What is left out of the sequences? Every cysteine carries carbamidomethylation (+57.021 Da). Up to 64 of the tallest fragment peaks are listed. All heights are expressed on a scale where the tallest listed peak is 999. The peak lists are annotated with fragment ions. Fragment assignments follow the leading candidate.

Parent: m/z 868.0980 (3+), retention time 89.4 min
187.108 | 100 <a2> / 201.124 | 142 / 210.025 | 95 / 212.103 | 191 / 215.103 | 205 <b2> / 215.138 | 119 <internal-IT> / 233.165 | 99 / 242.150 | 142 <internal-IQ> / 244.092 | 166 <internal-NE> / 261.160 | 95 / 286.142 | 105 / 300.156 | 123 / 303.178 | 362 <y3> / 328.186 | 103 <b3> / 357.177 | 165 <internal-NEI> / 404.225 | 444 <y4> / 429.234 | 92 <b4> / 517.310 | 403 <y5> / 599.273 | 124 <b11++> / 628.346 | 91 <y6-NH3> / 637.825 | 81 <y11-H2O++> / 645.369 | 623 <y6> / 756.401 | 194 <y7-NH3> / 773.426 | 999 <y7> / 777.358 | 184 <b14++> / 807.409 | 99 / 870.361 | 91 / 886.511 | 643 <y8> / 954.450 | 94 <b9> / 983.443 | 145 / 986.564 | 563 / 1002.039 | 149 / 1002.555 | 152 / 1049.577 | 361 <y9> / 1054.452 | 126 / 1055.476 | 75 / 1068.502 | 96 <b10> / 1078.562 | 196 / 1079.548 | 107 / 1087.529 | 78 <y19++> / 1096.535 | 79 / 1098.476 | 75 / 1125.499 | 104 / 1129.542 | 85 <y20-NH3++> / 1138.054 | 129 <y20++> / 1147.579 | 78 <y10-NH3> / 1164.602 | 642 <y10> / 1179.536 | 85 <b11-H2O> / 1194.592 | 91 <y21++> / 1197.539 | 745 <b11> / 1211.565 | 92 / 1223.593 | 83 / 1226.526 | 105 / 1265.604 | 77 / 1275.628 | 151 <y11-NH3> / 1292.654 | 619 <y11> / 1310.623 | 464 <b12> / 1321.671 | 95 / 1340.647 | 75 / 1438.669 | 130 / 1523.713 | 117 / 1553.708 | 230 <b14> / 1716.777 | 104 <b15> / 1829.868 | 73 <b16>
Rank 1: VDITATN[Deamidated]HTNEIQDYLQQLTGAR
Reliability: 80%
Lower-ranked matches: VDITATNHTN[Deamidated]EIQDYLQQLTGAR (20%)
Positional isomers that this scan does not fully resolve.
Taxon: Homo sapiens
Observed mass: 2601.272 Da

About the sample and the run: Organism: Homo sapiens. The sample: material: lung tissue; clinical group: lung adenocarcinoma tumor; method: nanoLC-MS/MS, Q Exactive Plus, data-dependent, label-free. The peptide ions were fragmented by HCD.